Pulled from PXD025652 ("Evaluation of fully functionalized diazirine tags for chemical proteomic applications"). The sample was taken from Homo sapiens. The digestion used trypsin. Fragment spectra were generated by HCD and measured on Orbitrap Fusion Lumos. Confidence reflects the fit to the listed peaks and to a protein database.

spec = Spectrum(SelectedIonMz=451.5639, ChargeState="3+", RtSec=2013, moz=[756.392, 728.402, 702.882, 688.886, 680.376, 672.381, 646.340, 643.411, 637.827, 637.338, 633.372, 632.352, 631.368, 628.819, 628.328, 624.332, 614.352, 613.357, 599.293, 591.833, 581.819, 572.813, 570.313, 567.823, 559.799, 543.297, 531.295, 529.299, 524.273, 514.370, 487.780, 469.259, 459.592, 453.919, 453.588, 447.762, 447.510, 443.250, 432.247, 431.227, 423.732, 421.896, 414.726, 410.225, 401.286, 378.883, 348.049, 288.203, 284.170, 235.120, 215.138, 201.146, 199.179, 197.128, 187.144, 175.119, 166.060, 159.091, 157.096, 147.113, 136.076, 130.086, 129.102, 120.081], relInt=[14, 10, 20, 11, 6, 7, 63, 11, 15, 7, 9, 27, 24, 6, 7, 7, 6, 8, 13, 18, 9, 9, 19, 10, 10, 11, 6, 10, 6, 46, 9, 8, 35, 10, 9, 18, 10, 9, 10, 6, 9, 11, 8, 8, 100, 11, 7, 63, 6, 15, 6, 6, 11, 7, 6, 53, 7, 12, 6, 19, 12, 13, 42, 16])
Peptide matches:
- PHAPTIHFNYR | tentative, 45%
Explained peaks: 175.119: y1; 120.081: Imm-F; 235.120: b2; 599.293: y4; 136.076: Imm-Y; 559.799: y9^2; 628.328: y10^2; 524.273: y8^2